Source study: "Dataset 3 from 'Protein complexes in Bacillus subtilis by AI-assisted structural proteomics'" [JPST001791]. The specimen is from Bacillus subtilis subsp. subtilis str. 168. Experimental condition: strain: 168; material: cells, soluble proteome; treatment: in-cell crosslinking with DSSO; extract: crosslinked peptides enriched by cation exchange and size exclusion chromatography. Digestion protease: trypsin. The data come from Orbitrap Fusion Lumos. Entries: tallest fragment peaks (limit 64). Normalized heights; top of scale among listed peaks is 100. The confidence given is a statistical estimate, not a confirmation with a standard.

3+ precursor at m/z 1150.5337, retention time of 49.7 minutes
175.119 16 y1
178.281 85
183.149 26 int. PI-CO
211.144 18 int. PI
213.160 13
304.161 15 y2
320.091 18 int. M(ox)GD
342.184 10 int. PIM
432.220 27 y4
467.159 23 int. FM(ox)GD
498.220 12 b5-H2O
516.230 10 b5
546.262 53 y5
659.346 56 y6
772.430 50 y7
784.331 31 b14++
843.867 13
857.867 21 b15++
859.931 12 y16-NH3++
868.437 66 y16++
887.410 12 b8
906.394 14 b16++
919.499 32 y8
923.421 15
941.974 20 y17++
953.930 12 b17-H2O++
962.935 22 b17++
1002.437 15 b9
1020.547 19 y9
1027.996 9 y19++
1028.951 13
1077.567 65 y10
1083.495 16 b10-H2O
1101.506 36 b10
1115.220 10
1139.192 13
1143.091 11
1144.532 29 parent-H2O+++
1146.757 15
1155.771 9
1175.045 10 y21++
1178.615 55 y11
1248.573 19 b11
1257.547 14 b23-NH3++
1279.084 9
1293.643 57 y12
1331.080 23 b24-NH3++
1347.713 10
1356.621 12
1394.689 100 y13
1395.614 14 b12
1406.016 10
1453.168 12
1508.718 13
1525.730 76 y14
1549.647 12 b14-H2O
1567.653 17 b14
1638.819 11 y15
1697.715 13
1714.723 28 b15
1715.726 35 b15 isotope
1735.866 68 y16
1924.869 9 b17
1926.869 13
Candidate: ETGEVKDQDVFM(ox)GDFPIMTDTGTFIINGAER, probability 0.99
Formula: C149H229N37O53S2
Calculated monoisotopic mass: 3448.5803 Da
Mass error: -0.3 ppm
Explained intensity: 82%
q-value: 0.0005
From protein: DNA-directed RNA polymerase subunit beta (rpoB, P37870)